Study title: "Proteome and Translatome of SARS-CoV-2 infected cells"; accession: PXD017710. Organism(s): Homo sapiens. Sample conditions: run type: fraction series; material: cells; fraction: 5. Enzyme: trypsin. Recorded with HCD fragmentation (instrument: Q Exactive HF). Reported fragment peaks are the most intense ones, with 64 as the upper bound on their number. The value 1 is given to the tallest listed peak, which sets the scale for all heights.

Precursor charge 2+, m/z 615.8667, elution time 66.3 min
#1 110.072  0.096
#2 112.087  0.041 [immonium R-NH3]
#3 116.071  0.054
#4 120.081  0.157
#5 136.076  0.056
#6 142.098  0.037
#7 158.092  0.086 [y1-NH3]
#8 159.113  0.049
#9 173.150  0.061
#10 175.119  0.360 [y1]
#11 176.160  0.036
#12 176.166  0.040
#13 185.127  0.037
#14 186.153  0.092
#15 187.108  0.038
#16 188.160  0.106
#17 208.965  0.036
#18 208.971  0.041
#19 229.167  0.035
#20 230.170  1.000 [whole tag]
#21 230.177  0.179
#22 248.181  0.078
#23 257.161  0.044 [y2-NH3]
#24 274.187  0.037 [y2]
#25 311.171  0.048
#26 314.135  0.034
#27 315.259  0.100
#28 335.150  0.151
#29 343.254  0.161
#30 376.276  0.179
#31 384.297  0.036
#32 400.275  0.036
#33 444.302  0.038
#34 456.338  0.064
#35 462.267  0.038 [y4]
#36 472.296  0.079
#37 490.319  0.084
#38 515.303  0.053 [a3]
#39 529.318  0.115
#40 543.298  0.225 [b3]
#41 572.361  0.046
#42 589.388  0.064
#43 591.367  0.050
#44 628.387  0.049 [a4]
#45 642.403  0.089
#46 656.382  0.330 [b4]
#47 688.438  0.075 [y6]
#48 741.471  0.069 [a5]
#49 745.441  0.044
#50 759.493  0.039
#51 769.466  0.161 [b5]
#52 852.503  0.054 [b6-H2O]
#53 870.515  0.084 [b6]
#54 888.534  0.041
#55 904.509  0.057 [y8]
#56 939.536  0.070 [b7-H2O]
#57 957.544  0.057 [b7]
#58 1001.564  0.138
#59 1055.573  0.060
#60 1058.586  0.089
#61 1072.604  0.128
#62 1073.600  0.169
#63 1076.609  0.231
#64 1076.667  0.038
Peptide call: [+229.1629]-PSELLTSVR 99%
Mods: a TMT 6/10/11-plex tag on the N-terminus
Molecular formula: C51[13C]4H96N13[15N]O17
Explained intensity: 45%
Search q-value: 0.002
Taxon: Homo sapiens
Neutral mass: 1229.719 Da